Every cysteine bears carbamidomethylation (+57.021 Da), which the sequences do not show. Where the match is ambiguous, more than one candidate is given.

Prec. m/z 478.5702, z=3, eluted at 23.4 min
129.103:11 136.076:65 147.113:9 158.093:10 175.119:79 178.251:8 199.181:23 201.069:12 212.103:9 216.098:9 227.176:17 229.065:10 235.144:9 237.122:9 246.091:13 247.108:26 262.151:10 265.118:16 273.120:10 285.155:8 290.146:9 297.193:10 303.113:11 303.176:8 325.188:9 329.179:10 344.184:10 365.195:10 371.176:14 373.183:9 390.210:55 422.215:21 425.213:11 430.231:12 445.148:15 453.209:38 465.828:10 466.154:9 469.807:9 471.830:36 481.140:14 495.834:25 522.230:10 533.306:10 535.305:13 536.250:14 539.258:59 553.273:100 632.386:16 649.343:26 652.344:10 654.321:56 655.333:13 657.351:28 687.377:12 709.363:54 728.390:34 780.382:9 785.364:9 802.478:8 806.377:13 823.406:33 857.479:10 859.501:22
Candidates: {"INHGINMTYSQR": "99%"}
Modified residues: none
Calculated mass: 1432.6881 Da
Matched intensity: 38%
Cleavages seen: 8 of 11
Protein match: Pyruvate:ferredoxin oxidoreductase (Moth_0064, Q2RMD6)
Protein positions: 1076-1087
Organism: Moorella thermoacetica
Measured neutral mass: 1432.689 Da
Peptide ends: one end was not made by the enzyme
Stretches of unproven order: I1-H3, I5-N6
Ion assignments: Y immonium at 136.076 | y1-NH3 at 158.093 | y1 at 175.119 | GIN internal at 285.155 | y2 at 303.176 | b3 at 365.195 | y3-NH3 at 373.183 | y3 at 390.210 | b4 at 422.215 | y4-NH3 at 536.250 | y4 at 553.273 | b6 at 649.343 | y5 at 654.321 | b7 at 780.382 | y6 at 785.364

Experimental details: Sample origin: Moorella thermoacetica ATCC 39073. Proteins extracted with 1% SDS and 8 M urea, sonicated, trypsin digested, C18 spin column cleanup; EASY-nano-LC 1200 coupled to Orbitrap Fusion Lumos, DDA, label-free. Sample conditions: strain: ATCC 39073. enzyme=trypsin. Instrument: Orbitrap Fusion Lumos (fragmentation by HCD).